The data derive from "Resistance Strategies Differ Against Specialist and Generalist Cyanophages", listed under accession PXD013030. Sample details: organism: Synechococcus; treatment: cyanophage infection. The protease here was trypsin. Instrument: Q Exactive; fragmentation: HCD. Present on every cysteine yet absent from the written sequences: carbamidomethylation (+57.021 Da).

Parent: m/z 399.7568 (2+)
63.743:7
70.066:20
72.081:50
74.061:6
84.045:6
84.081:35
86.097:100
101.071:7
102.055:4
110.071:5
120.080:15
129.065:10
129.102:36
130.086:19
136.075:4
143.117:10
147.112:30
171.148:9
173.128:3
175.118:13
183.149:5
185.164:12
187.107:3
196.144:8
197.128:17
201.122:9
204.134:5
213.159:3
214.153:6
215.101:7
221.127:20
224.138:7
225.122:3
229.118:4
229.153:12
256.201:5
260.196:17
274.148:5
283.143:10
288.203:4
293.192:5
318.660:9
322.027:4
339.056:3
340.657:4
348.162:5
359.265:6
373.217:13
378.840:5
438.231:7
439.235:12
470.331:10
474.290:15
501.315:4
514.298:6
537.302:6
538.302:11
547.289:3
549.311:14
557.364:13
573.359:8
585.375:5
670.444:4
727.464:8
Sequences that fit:
* AGLSPLLK: near certain
Elemental formula: C37H67N9O10; Monoisotopic mass: 797.5011 Da; Precursor error: -2.6 ppm; Backbone bonds with an ion: 6 of 7; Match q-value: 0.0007; Measured neutral mass: 797.499 Da
Peaks accounted for:
147.112 y1+
260.196 y2+
470.331 y4+
557.364 y5+
670.444 y6+
727.464 y7+
129.065 b2+
129.102 y1-H2O+
130.086 y1-NH3+
224.138 b3-H2O+
101.071 a2+
214.153 a3+
70.066 imm P
84.081 imm K-NH3
86.097 imm L/I